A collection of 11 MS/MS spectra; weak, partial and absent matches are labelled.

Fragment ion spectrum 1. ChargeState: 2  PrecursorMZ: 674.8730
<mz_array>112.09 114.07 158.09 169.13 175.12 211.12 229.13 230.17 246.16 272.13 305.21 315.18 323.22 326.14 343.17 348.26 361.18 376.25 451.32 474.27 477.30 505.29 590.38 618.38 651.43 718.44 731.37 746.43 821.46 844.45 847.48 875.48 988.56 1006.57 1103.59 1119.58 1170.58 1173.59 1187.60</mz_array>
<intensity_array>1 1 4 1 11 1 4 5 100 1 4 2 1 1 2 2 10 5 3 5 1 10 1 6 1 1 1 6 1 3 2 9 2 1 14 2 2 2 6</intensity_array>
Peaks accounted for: 246.16 -> y2, 1103.59 -> b7, 175.12 -> y1, 505.29 -> b2, 361.18 -> y3, 875.48 -> b5, 746.43 -> b4, 618.38 -> b3, 376.25 -> b1, 474.27 -> y4, 229.13 -> y2-NH3, 305.21 -> whole tag, 158.09 -> y1-NH3, 844.45 -> y7, 343.17 -> y3-H2O, 348.26 -> a1, 988.56 -> b6, 847.48 -> a5, 731.37 -> y6, 590.38 -> a3, 718.44 -> a4, 477.30 -> a2, 112.09 -> imm. R-NH3
What it could be:
1. [+304.2071]-AELQELN[+0.9840]AR, probability 0.99
Share of listed intensity explained: 87%
Precursor neutral mass: 1347.731 Da
Residues whose order the peaks leave open: none

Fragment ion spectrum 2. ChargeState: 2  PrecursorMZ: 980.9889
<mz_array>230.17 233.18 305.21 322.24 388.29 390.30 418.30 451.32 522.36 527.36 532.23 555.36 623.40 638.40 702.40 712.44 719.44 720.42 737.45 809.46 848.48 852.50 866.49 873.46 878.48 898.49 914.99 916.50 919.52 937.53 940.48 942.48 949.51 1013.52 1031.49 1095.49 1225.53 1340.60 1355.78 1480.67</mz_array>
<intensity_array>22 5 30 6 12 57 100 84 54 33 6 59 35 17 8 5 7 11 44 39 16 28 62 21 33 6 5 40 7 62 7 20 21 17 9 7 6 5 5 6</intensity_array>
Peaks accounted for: 418.30 -> b1, 451.32 -> y1, 866.49 -> y5, 937.53 -> y6, 555.36 -> b2, 390.30 -> a1, 522.36 -> y2, 737.45 -> y4, 809.46 -> b5-CH4SO, 623.40 -> y3, 527.36 -> a2, 305.21 -> whole tag, 873.46 -> b5, 638.40 -> b3-CH4SO, 848.48 -> y5-H2O, 720.42 -> y4-NH3, 702.40 -> b3, 919.52 -> y6-H2O, 719.44 -> y4-H2O
What it could be:
1. [+304.2071]-IHM[+15.9949]GNC[+45.9877]AENTAK[+304.2071] at M+2, probability 0.90
Precursor neutral mass: 1959.963 Da (M+2 peak)

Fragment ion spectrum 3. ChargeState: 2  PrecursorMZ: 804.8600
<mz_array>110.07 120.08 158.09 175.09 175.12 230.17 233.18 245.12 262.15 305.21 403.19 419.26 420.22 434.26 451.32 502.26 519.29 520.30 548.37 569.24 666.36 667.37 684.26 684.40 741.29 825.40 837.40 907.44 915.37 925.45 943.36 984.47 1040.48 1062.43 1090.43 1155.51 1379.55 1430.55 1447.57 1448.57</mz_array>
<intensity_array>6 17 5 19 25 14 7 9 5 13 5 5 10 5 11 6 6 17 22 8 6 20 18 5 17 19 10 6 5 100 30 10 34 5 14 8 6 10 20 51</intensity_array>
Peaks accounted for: 925.45 -> y8, 1040.48 -> y9, 943.36 -> b5, 175.12 -> y1, 684.26 -> b3, 120.08 -> imm. F, 741.29 -> b4, 1090.43 -> b6, 305.21 -> whole tag, 420.22 -> y4, 245.12 -> y2-NH3, 569.24 -> b2, 1155.51 -> y10, 666.36 -> y6, 502.26 -> y5-NH3, 519.29 -> y5, 907.44 -> y8-H2O, 158.09 -> y1-NH3, 403.19 -> y4-NH3, 1062.43 -> a6, 915.37 -> a5, 262.15 -> y2
What it could be:
1. [+304.2071]-C[+45.9877]DDGW[+15.9949]FVGTSR, probability 0.40
2. other, probability 0.60
Precursor neutral mass: 1607.705 Da

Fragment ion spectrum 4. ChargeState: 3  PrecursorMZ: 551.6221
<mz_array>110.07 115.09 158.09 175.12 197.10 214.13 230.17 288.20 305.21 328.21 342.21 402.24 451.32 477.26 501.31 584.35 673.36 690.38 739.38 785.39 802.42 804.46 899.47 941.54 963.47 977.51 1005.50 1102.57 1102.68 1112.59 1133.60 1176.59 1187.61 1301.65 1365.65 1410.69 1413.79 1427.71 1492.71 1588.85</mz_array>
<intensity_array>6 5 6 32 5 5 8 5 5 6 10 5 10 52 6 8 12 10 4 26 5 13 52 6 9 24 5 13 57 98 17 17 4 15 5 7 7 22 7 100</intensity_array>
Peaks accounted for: 1112.59 -> y9-CH4SO, 899.47 -> y7-CH4SO, 477.26 -> b2, 175.12 -> y1, 977.51 -> a6, 1176.59 -> y9, 1301.65 -> b9-CH4SO, 673.36 -> b4-NH3, 690.38 -> b4, 963.47 -> y7, 584.35 -> y5-CH4SO, 158.09 -> y1-NH3, 501.31 -> y4, 305.21 -> whole tag, 402.24 -> y3, 1365.65 -> b9, 288.20 -> y2, 802.42 -> y6-CH4SO, 1005.50 -> b6, 1187.61 -> b8-CH4SO
What it could be:
1. [+304.2071]-GDGRPW[+31.9898]M[+15.9949]VNIR, probability 0.85
2. other, probability 0.15
Share of listed intensity explained: 53%
Precursor neutral mass: 1651.844 Da
Residues whose order the peaks leave open: G1-D2, G3-R4, P5-W6

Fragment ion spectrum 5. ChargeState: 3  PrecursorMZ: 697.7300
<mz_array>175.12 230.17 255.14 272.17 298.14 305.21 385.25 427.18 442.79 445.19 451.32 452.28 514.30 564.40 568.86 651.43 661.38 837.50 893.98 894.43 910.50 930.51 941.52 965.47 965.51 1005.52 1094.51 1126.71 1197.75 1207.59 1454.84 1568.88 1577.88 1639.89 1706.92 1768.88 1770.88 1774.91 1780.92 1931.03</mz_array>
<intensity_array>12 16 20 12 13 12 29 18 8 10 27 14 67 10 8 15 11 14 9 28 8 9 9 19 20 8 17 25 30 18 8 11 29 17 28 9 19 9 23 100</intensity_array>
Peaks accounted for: 514.30 -> y4, 1197.75 -> b5, 1577.88 -> b9, 385.25 -> y3, 894.43 -> y8, 1706.92 -> b10, 1126.71 -> b4, 255.14 -> y2-NH3, 965.47 -> y9, 1207.59 -> y11, 1094.51 -> y10, 1639.89 -> y12, 452.28 -> b1, 298.14 -> EAP internal, 305.21 -> whole tag, 272.17 -> y2, 175.12 -> y1, 910.50 -> b11 2+, 442.79 -> b2 2+
What it could be:
1. [+304.2071]-FK[+304.2071]LEAPDAD[-18.0106]ELPR, probability 0.45
2. [+304.2071]-FK[+304.2071]LEAPD[-18.0106]ADELPR, probability 0.40
3. other, probability 0.15
Precursor neutral mass: 2090.168 Da

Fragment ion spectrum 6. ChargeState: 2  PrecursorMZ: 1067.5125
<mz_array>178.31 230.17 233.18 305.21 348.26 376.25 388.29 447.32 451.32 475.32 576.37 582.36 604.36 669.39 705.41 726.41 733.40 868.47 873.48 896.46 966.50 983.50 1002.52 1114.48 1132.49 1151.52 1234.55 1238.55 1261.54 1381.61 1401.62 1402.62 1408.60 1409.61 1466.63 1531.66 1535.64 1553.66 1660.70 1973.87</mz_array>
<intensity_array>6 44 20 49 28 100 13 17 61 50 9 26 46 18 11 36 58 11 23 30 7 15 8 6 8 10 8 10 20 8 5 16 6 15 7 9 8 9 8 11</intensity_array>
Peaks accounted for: 376.25 -> b1, 451.32 -> y1, 733.40 -> b4, 475.32 -> b2, 305.21 -> whole tag, 604.36 -> b3, 726.41 -> y4, 896.46 -> b5, 348.26 -> a1, 582.36 -> y2, 873.48 -> y5, 1261.54 -> b8, 669.39 -> y3, 447.32 -> a2, 983.50 -> b6, 868.47 -> a5, 705.41 -> a4, 1151.52 -> y7, 1238.55 -> y8, 576.37 -> a3, 1002.52 -> y6, 1132.49 -> b7, 1408.60 -> b9, 1114.48 -> b7-H2O, 1401.62 -> y9
What it could be:
1. [+304.2071]-AVEEYSC[+45.9877]EFGSMK[+304.2071], probability 0.90
Precursor neutral mass: 2133.010 Da

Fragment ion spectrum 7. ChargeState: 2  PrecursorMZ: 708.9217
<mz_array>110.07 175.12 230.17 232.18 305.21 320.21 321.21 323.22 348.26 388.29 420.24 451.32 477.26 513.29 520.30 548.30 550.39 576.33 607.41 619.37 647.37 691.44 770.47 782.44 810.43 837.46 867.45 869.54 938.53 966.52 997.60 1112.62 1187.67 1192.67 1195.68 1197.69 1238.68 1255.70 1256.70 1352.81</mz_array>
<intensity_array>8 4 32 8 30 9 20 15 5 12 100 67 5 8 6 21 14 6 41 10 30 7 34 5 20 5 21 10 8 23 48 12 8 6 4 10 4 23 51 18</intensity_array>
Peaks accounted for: 420.24 -> b1, 451.32 -> y1, 997.60 -> y7, 607.41 -> y3, 770.47 -> y4, 647.37 -> b4, 305.21 -> whole tag, 966.52 -> b7, 548.30 -> b3, 867.45 -> b6, 810.43 -> b5, 550.39 -> y2, 619.37 -> a4, 869.54 -> y5, 938.53 -> a7, 520.30 -> a3, 782.44 -> a5, 477.26 -> b2
What it could be:
1. [+304.2071]-N[+0.9840]GAVYGVK[+304.2071], probability 0.99
Share of listed intensity explained: 64%
Precursor neutral mass: 1415.829 Da
Residues whose order the peaks leave open: none

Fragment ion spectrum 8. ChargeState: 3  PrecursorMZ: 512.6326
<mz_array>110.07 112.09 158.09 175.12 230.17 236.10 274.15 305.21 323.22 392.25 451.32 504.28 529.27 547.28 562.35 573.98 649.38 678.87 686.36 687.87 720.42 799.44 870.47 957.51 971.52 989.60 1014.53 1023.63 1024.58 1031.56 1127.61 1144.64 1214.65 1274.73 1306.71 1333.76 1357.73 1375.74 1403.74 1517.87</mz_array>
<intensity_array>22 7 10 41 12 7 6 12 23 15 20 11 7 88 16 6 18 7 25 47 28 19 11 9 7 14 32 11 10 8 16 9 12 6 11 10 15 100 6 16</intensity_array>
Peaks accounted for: 547.28 -> y5, 175.12 -> y1, 1014.53 -> y10-NH3, 720.42 -> b5, 686.36 -> y6-NH3, 799.44 -> y7-NH3, 649.38 -> b4, 1127.61 -> y11-NH3, 562.35 -> b3, 392.25 -> b1, 989.60 -> b7, 305.21 -> whole tag, 870.47 -> y8-NH3, 158.09 -> y1-NH3, 1144.64 -> y11, 957.51 -> y9-NH3, 1031.56 -> y10, 529.27 -> y5-H2O, 112.09 -> imm. R-NH3, 1274.73 -> b10, 274.15 -> y5 2+
What it could be:
1. [+304.2071]-SLGSALRPSTSR, probability 0.99
Share of listed intensity explained: 53%
Precursor neutral mass: 1534.876 Da
Residues whose order the peaks leave open: L6-R7, P8-T10

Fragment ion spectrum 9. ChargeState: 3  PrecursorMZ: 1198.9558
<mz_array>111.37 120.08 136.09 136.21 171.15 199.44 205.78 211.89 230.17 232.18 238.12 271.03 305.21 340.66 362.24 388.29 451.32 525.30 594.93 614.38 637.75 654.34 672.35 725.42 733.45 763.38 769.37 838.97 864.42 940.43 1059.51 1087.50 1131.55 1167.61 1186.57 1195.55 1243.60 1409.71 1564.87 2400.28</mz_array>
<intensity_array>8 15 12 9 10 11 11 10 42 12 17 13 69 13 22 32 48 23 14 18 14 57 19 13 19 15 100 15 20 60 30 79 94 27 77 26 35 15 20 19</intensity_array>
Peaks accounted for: 769.37 -> b4, 1131.55 -> y7-CH4SO, 1087.50 -> b7, 1186.57 -> b8, 305.21 -> whole tag, 940.43 -> b6, 654.34 -> b3, 451.32 -> y1, 1243.60 -> b9, 1059.51 -> a7, 1195.55 -> y7, 525.30 -> b2, 362.24 -> b1, 733.45 -> SNVK[+304.2071] internal, 2400.28 -> b17, 614.38 -> y2, 763.38 -> y3, 120.08 -> imm. F
What it could be:
1. [+304.2071]-GYEN[+0.9840]GNFVGPTIISNVK[+304.2071]PSM[+15.9949]TC[+45.9877]YK[+304.2071], probability 0.75
2. [+304.2071]-GYEN[+0.9840]GNFVGPTIISNVK[+304.2071]P[+15.9949]SMTC[+45.9877]YK[+304.2071], probability 0.15
Precursor neutral mass: 3593.846 Da

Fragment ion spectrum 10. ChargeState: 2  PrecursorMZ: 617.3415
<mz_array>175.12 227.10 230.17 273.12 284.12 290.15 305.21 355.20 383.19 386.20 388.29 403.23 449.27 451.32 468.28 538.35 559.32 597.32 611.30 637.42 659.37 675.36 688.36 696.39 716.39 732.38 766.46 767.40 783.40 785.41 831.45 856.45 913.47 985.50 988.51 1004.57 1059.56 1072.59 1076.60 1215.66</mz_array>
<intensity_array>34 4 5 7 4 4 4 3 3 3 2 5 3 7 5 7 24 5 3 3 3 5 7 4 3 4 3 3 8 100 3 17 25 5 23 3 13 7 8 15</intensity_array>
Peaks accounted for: none made
What it could be: no reliable match
Precursor neutral mass: 1232.668 Da

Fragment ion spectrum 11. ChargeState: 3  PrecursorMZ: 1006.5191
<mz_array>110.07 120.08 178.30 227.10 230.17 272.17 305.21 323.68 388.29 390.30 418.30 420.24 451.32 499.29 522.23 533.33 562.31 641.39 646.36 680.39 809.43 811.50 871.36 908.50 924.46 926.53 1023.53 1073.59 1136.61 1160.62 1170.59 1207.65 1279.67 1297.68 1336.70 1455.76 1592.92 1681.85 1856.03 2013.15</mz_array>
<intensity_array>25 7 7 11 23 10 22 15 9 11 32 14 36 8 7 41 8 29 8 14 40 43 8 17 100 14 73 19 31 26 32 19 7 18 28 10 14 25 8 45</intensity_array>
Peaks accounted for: 924.46 -> b5, 1023.53 -> b6, 811.50 -> y4, 533.33 -> b2, 809.43 -> b4, 451.32 -> y1, 418.30 -> b1, 1136.61 -> b7, 641.39 -> y2, 1336.70 -> b9, 1160.62 -> y7, 110.07 -> imm. H, 1681.85 -> y12, 305.21 -> whole tag, 1207.65 -> b8, 1073.59 -> y6, 1297.68 -> y8, 680.39 -> b3, 926.53 -> y5, 390.30 -> a1, 227.10 -> EP internal, 1455.76 -> y10, 120.08 -> imm. F, 522.23 -> PEGTH internal, 1279.67 -> y8-H2O
What it could be:
1. [+304.2071]-IDFEDVIAEPEGTHSFDGIW[+3.9949]K[+304.2071], probability 0.90
Share of listed intensity explained: 75%
Precursor neutral mass: 3016.535 Da
Residues whose order the peaks leave open: P10-E11, G12-T13, G18-I19

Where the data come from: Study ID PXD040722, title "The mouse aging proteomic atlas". The sample under study is from Mus musculus. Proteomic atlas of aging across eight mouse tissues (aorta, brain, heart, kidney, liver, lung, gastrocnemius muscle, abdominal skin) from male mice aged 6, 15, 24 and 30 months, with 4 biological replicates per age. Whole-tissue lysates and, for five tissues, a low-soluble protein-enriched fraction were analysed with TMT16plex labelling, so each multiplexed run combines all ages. The proteins were cleaved with trypsin. Instrument = Orbitrap Fusion Lumos.